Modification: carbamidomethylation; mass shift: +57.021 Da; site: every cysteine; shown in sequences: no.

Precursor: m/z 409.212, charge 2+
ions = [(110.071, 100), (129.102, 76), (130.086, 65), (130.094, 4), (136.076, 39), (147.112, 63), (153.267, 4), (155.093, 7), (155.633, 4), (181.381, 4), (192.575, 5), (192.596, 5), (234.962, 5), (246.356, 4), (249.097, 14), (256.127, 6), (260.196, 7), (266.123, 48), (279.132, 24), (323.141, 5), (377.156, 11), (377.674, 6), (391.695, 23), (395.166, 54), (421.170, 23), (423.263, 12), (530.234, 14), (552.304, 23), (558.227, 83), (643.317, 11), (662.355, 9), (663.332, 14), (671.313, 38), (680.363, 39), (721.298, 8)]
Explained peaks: y1 = 147.112, y2 = 260.196, y3 = 423.263, y4 = 552.304, y5 = 680.363, b2 = 266.123, b3 = 395.166, b4 = 558.227, b5 = 671.313, y1-H2O = 129.102, y1-NH3 = 130.086, y5-H2O = 662.355, y5-NH3 = 663.332, b2-NH3 = 249.097, b3-H2O = 377.156, a4 = 530.234, a5 = 643.317, int QEY = 421.170, imm(H) = 110.071, imm(Y) = 136.076
First choice: HQEYLK
Probability: 0.99
Mods: none
Formula: C37H56N10O11
Intensity explained: 87%
Bonds covered: 5 of 5
Observed mass: 816.409 Da

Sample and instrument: This sample is of Homo sapiens origin. Proteolysis was carried out with trypsin. The fragmentation method was HCD.